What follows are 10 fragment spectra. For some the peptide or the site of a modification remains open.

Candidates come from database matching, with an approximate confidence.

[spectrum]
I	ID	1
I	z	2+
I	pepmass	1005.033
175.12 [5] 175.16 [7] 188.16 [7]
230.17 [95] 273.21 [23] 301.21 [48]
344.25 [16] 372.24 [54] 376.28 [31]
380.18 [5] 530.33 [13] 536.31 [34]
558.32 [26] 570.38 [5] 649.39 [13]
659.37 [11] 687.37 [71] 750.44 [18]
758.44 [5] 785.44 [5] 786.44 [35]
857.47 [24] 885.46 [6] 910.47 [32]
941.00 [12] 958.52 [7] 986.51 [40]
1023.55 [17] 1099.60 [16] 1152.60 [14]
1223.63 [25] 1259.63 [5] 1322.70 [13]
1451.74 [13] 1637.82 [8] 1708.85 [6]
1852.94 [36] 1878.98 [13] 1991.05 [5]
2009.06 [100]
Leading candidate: [TMT6plex]-AAWEVAEIC[Carbamidomethyl]TLC[Carbamidomethyl]K[TMT6plex] (confidence 99%)
Assigned peaks:
230.17 → intact tag
273.21 → a1
301.21 → b1
344.25 → a2
372.24 → b2
376.28 → y1
530.33 → a3
536.31 → y2
558.32 → b3
649.39 → y3
659.37 → a4
687.37 → b4
750.44 → y4
758.44 → a5
786.44 → b5
857.47 → b6
910.47 → y5
958.52 → a7
986.51 → b7
1023.55 → y6
1099.60 → b8
1152.60 → y7
1223.63 → y8
1259.63 → b9
1322.70 → y9
1451.74 → y10
1637.82 → y11
1708.85 → y12
2009.06 → parent

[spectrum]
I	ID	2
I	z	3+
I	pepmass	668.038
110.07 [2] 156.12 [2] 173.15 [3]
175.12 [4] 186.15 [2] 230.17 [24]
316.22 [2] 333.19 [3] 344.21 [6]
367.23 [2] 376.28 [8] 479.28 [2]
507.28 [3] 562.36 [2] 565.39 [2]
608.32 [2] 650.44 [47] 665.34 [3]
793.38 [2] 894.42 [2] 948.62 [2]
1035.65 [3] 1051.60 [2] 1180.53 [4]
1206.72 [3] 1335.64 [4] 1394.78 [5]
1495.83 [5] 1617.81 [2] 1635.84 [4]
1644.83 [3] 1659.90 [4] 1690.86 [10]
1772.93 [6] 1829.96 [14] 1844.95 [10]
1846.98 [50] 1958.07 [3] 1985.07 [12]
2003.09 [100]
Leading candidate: [TMT6plex]-NYTGMGNSTNK[TMT6plex]K[TMT6plex] (confidence 90%)
Assigned peaks:
230.17 → intact tag
316.22 → a1
344.21 → b1
376.28 → y1
479.28 → a2
507.28 → b2
608.32 → b3
665.34 → b4
948.62 → y4
1035.65 → y5
1206.72 → y7
1394.78 → y9
1495.83 → y10

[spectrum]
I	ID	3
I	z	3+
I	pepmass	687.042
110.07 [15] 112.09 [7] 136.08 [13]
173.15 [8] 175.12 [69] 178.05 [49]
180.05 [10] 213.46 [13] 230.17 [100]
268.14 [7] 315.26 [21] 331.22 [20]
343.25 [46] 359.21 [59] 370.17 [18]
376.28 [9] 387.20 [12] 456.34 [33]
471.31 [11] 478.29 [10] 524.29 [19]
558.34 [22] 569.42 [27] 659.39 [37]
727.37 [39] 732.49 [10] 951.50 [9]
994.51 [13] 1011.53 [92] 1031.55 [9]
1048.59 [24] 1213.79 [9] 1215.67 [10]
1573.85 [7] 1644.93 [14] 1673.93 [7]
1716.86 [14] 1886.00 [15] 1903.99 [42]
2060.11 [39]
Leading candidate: [TMT6plex]-LLIYSNN[Deamidated]QRPSGVPDR (confidence 98%)
Assigned peaks:
112.09 → Imm-R-NH3
136.08 → Imm-Y
175.12 → y1
230.17 → intact tag
315.26 → a1
343.25 → b1
370.17 → y3-NH3
387.20 → y3
456.34 → b2
569.42 → b3
727.37 → y7
732.49 → b4
994.51 → y9-NH3
1011.53 → y9
1048.59 → b7
1573.85 → b12
1716.86 → y15

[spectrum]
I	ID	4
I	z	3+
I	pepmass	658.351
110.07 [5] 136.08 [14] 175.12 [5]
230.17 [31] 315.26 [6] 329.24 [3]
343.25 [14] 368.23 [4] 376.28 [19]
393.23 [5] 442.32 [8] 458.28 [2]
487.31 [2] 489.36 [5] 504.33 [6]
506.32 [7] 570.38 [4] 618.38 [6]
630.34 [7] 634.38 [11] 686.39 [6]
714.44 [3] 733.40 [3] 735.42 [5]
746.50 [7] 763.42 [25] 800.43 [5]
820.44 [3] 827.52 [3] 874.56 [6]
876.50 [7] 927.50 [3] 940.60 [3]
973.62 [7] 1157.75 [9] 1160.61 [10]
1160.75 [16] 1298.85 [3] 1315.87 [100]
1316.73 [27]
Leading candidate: [TMT6plex]-YLQEIYNSN[Deamidated]NQK[TMT6plex] (confidence 95%)
Assigned peaks:
136.08 → Imm-Y
230.17 → intact tag
376.28 → y1
393.23 → b1
487.31 → y2-NH3
504.33 → y2
506.32 → b2
618.38 → y3
634.38 → b3
733.40 → y4
735.42 → a4
763.42 → b4
820.44 → y5
876.50 → b5

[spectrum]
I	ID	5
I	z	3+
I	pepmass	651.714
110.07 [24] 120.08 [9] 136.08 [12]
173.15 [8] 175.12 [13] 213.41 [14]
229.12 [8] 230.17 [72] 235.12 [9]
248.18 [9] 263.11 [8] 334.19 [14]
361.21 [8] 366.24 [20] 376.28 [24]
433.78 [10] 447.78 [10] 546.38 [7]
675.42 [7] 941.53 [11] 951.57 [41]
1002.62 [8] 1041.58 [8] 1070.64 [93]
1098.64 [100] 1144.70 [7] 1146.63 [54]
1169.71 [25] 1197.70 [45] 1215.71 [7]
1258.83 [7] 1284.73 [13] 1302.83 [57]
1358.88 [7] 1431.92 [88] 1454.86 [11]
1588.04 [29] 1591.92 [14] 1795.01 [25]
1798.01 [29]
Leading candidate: [TMT6plex]-MHFESGSTLK[TMT6plex]K[TMT6plex] at M+1 (confidence 45%)
Assigned peaks:
110.07 → Imm-H
120.08 → Imm-F
230.17 → intact tag
361.21 → b1
376.28 → y1
1454.86 → y9
1591.92 → y10

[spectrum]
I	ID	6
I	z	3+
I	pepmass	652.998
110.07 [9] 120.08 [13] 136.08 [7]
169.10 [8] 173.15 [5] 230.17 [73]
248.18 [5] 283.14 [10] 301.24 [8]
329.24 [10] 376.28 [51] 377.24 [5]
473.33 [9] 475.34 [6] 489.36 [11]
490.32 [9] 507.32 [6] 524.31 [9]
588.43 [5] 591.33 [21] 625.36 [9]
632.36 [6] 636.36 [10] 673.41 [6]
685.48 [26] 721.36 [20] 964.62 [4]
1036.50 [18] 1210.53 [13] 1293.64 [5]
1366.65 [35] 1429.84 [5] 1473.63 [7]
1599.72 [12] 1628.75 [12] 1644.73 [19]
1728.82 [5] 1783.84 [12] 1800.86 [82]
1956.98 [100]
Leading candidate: [TMT6plex]-VFDFTFSPEEMK[TMT6plex] + a sodium ion in place of a proton (+21.982 Da) (site open) (confidence 40%)
Assigned peaks:
120.08 → Imm-F
230.17 → intact tag
301.24 → a1
329.24 → b1
376.28 → y1
507.32 → y2
591.33 → b3
636.36 → y3
1366.65 → y9
1628.75 → y11
1956.98 → parent

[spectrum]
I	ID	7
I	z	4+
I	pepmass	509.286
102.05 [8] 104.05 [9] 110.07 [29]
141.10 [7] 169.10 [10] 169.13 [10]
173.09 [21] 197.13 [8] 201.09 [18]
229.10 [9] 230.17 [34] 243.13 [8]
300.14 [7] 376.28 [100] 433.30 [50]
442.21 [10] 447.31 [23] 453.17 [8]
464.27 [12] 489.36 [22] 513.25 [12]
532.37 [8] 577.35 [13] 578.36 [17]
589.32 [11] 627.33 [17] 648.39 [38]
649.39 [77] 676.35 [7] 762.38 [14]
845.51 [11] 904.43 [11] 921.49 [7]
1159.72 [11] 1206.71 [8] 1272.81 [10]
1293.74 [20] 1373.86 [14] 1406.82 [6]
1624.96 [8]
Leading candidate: APMVNPTLGVHEADLLK[TMT6plex] (confidence 85%)
Assigned peaks:
102.05 → Imm-E
104.05 → Imm-M
110.07 → Imm-H
141.10 → a2
169.10 → b2
230.17 → intact tag
300.14 → b3
376.28 → y1
442.21 → int PMVN
453.17 → int HEAD
489.36 → y2
513.25 → b5
1406.82 → y11-H2O

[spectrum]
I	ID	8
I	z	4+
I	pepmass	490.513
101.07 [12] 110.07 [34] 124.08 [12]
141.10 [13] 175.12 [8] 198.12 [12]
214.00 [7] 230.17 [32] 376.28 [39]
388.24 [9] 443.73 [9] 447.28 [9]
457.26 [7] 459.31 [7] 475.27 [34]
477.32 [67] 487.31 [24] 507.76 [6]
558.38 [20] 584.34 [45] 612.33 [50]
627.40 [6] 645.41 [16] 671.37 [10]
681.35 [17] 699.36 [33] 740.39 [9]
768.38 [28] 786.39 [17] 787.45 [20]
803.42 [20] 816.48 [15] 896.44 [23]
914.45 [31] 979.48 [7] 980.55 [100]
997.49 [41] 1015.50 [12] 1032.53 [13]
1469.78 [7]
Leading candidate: [TMT6plex]-ASSHSSQTQGGGS[Dehydrated]VTK[TMT6plex] (confidence 65%) / [TMT6plex]-ASSHSSQTQGGGSVT[Dehydrated]K[TMT6plex] (confidence 5%)
Assigned peaks, assuming the first:
101.07 → Imm-Q
110.07 → Imm-H
230.17 → intact tag
376.28 → y1
388.24 → b2
447.28 → a3
457.26 → b3-H2O
459.31 → y2-H2O
475.27 → b3
477.32 → y2
558.38 → y3-H2O
584.34 → a4
612.33 → b4
627.40 → y4-H2O
645.41 → y4
671.37 → a5
681.35 → b5-H2O
699.36 → b5
768.38 → b6-H2O
786.39 → b6
816.48 → y7
896.44 → b7-H2O
914.45 → b7
997.49 → b8-H2O
1015.50 → b8

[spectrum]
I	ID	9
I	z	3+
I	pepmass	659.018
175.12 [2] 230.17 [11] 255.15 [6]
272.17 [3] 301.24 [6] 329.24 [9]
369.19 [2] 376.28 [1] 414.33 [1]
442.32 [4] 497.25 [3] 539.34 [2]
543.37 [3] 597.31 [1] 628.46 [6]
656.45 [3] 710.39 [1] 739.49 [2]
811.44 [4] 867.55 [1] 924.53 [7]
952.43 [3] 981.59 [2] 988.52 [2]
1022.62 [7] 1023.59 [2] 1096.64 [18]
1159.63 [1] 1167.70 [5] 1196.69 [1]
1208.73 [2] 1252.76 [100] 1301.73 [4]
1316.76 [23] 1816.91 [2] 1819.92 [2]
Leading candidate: [TMT6plex]-C[Carbamidomethyl]SASTTDLRVDYK[TMT6plex] at M+1 (confidence 70%)
Assigned peaks:
230.17 → intact tag
376.28 → y1
539.34 → y2
952.43 → b7
1022.62 → y6

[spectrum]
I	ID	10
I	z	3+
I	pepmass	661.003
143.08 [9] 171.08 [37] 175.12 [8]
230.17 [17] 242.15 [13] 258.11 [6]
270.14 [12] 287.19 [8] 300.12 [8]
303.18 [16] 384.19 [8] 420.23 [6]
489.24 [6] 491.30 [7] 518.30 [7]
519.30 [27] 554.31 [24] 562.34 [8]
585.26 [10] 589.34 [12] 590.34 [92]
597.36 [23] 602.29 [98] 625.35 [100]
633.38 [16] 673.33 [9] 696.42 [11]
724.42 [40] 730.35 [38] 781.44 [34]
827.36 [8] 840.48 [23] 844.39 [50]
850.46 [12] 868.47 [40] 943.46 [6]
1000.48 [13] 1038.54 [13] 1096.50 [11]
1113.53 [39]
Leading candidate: [TMT6plex]-GPP[Oxidation]GAVGSP[Oxidation]GVNGAP[Oxidation]GEAGR (confidence 70%)
Assigned peaks:
143.08 → int P[Oxidation]G-CO
171.08 → int P[Oxidation]G
175.12 → y1
230.17 → intact tag
258.11 → int GSP[Oxidation]
270.14 → int P[Oxidation]GV
287.19 → b1
300.12 → int P[Oxidation]GE
303.18 → y3
384.19 → int P[Oxidation]GVN
489.24 → y5
554.31 → b4
585.26 → y6-NH3
597.36 → a5
602.29 → y6
625.35 → b5
673.33 → y7
696.42 → a6
724.42 → b6
730.35 → y8
781.44 → b7
827.36 → y9-NH3
840.48 → a8
844.39 → y9
850.46 → b8-H2O
868.47 → b8
943.46 → y10
1000.48 → y11
1038.54 → b10
1096.50 → y12-NH3
1113.53 → y12

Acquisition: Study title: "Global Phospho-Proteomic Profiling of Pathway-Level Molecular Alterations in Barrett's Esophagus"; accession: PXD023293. In terms of species, the sample is from Homo sapiens. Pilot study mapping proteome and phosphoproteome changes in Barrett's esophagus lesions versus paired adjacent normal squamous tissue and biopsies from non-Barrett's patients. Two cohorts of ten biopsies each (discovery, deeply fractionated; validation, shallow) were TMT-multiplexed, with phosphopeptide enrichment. Proteins were digested with trypsin. Data were collected on Q Exactive HF-X. Processing: isotope clusters collapsed and converted to charge 1; other peaks left as measured.